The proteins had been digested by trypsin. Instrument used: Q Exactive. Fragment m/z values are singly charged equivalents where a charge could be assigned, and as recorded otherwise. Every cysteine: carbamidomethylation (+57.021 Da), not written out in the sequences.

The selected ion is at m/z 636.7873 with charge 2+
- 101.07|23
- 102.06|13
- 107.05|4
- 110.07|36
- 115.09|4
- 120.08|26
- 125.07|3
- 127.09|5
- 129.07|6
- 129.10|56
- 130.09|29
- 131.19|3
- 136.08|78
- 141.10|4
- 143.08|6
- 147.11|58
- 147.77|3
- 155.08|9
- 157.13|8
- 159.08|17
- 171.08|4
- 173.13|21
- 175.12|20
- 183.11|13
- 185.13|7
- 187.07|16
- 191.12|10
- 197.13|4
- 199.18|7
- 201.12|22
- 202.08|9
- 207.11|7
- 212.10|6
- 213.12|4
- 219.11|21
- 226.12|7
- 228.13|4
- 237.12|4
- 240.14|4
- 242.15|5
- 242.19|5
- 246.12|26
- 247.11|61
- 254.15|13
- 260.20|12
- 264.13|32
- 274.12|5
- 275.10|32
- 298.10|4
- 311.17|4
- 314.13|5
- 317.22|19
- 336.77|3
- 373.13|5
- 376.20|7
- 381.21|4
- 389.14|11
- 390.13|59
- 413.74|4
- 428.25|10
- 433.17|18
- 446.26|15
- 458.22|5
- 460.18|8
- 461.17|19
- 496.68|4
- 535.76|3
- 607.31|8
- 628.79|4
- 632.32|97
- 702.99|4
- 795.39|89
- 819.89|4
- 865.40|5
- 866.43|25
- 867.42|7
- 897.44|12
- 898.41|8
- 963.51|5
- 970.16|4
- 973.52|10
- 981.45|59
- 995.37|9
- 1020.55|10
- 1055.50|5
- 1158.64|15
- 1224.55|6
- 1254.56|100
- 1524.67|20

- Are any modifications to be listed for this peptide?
  No, none to report.

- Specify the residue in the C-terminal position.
  K = lysine.

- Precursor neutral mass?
  Subtract 1.00728 from the m/z and multiply the result by 2: 1271.560 Da.

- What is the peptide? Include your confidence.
  QYDAYGEEGLK, 0.90

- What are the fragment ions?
  632.32 (y6), 795.39 (y7), 136.08 (imm. Y), 981.45 (y9), 390.13 (b3-NH3), 147.11 (y1), 129.10 (y1-H2O), 264.13 (a2), 275.10 (b2-NH3), 130.09 (y1-NH3), 866.43 (y8), 101.07 (a1), 317.22 (y3), 461.17 (b4-NH3), 159.08 (internal-DA-CO), 187.07 (internal-DA), 446.26 (y4), 102.06 (imm. E), 260.20 (y2), 389.14 (b3-H2O), 428.25 (y4-H2O), 995.37 (b9-H2O), 460.18 (b4-H2O), 274.12 (b2-H2O), 373.13 (internal-GEEG), 242.19 (y2-H2O)

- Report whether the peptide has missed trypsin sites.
  No.

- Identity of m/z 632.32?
  The peak at m/z 632.32 belongs to y6, i.e. the last 6 residues (GEEGLK), charge 1+.

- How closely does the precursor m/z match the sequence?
  The theoretical m/z is 636.7908, which gives an error of -5.5 ppm.